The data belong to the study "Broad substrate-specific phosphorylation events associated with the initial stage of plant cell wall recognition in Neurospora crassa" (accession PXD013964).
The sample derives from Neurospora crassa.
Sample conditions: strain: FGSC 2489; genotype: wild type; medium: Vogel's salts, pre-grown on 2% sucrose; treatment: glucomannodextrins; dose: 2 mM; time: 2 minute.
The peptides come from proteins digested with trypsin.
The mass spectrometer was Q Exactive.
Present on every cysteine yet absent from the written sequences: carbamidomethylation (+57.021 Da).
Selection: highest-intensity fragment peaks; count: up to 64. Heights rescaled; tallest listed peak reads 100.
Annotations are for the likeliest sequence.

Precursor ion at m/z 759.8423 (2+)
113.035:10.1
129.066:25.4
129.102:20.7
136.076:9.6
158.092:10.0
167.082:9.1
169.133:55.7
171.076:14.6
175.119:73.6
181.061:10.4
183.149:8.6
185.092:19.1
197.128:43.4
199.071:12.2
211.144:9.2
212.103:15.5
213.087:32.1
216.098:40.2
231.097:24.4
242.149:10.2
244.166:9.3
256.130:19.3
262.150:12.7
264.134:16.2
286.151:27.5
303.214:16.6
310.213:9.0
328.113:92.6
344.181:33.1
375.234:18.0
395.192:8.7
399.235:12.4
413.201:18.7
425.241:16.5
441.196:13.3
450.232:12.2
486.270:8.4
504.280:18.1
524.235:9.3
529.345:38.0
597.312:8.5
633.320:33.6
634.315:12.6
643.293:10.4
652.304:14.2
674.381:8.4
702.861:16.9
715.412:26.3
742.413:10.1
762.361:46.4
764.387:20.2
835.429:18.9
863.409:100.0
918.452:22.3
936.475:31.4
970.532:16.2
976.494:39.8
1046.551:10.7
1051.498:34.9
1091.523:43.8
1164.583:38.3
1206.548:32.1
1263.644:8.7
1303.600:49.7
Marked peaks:
158.092: y(1)-NH3
175.119: y(1)
199.071: b(2)-NH3
216.098: b(2)
262.150: y(2)
328.113: PDD internal
344.181: LTE internal
375.234: y(3)
441.196: PDDL internal
486.270: y(4)-H2O
504.280: y(4)
633.320: y(5)
643.293: y(11)-H2O^2
652.304: y(11)^2
762.361: y(6)
863.409: y(7)
976.494: y(8)
1091.523: y(9)
1206.548: y(10)
1303.600: y(11)
Proposed peptide: TNPDDLTEEEISR - fairly high
PTMs: none; Chemical formula: C61H99N17O28; Monoisotopic mass: 1517.6845 Da; Mass error: -9.5 ppm; Explained intensity: 46%; Cleavages seen: 11 of 12; Organism: Neurospora crassa; Neutral mass: 1517.670 Da